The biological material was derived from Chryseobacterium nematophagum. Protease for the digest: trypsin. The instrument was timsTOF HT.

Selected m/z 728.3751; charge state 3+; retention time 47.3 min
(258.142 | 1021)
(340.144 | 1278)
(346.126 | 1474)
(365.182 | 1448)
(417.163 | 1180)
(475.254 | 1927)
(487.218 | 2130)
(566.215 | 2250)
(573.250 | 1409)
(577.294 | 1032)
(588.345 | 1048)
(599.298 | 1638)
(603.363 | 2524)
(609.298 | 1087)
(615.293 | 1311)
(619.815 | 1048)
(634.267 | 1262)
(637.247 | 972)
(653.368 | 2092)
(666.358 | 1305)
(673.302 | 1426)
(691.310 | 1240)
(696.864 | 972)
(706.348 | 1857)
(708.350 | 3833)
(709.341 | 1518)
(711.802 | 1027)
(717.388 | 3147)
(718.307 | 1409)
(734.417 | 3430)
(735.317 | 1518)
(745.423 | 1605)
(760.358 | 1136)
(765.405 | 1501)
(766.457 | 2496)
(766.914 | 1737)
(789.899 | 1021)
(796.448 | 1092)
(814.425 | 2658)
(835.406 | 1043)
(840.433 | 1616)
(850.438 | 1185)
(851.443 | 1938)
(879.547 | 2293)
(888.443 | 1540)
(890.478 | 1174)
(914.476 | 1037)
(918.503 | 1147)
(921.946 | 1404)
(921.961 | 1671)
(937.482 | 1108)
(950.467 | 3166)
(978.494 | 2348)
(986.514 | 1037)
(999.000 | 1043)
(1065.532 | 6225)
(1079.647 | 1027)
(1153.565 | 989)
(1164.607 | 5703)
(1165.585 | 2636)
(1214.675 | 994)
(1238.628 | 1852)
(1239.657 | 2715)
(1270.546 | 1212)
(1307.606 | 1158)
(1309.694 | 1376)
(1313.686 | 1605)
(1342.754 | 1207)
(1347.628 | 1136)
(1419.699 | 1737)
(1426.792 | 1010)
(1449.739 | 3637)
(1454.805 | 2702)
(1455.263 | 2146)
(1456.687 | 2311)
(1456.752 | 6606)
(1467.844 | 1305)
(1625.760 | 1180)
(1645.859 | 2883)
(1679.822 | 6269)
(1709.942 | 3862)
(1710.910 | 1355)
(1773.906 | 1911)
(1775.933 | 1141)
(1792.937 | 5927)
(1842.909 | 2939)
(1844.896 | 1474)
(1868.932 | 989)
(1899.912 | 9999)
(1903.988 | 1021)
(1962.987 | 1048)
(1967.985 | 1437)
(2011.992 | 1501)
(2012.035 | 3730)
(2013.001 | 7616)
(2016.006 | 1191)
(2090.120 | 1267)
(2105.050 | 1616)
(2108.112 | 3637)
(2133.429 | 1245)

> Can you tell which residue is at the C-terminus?
That is arginine (R).

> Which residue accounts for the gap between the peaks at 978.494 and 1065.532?
Spacing 87.038 -> serine (S), residue mass 87.032.

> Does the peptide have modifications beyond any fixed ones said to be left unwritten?
No modification to report.

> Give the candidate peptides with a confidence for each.
1. GILGYTEDAVVSQDFIGDKR (confident)

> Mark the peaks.
internal TED 346.13, internal TEDA 417.16, y4 475.25, y5 588.35, y14^2 789.90, y7 850.44, y16^2 921.95, y17^2 950.47, y8 978.49, y9 1065.53, y10 1164.61, y13 1449.74, y15 1679.82, y16 1842.91, y17 1899.91, y18 2013.00

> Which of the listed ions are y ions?
y4, y5, y7, y8, y9, y10, y13, y14, y15, y16, y17 and y18.

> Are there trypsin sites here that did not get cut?
The chain stayed uncut after K19, which makes 1.